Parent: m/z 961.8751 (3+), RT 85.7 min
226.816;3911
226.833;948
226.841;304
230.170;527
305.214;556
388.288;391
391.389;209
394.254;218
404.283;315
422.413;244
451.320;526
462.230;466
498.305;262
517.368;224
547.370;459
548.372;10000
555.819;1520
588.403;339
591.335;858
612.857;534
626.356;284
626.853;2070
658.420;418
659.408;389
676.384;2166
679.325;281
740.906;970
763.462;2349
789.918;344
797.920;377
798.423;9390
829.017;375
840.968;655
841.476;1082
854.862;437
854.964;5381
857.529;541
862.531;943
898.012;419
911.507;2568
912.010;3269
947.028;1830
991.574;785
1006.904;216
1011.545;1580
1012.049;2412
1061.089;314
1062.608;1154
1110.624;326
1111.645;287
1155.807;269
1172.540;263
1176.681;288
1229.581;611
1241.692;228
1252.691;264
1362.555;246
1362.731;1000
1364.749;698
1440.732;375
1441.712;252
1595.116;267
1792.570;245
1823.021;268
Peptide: (+304.21)-K(+304.21)EEDAAVEDLLAEVSQPK(+304.21)
Probability correct: 0.99
PTMs: a TMTpro tag on the N-terminus, a TMTpro tag on K1 and a TMTpro tag on K18; Molecular formula: C108[13C]21H214N24[15N]6O42; Monoisotopic mass: 2882.6059 Da; Precursor mass error: -0.8 ppm; Cleavages seen: 14 of 17; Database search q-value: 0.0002; Observed mass: 2882.603 Da; Residues the ladder does not order: K1-E3, S15-Q16
Assignments: 451.320 [y1], 548.372 [y2], 763.462 [y4], 862.531 [y5], 991.574 [y6], 1062.608 [y7], 498.305 [b3^2], 1110.624 [b4], 555.819 [b4^2], 591.335 [b5^2], 1252.691 [b6], 626.853 [b6^2], 676.384 [b7^2], 740.906 [b8^2], 798.423 [b9^2], 854.964 [b10^2], 911.507 [b11^2], 947.028 [b12^2], 1011.545 [b13^2], 1061.089 [b14^2], 658.420 [y3-H2O], 659.408 [y3-NH3], 305.214 [tag ion], 912.010 [b11^2 iso1], 1012.049 [b13^2 iso1]

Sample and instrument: The protease used was trypsin. Analysis was carried out on Orbitrap Fusion Lumos.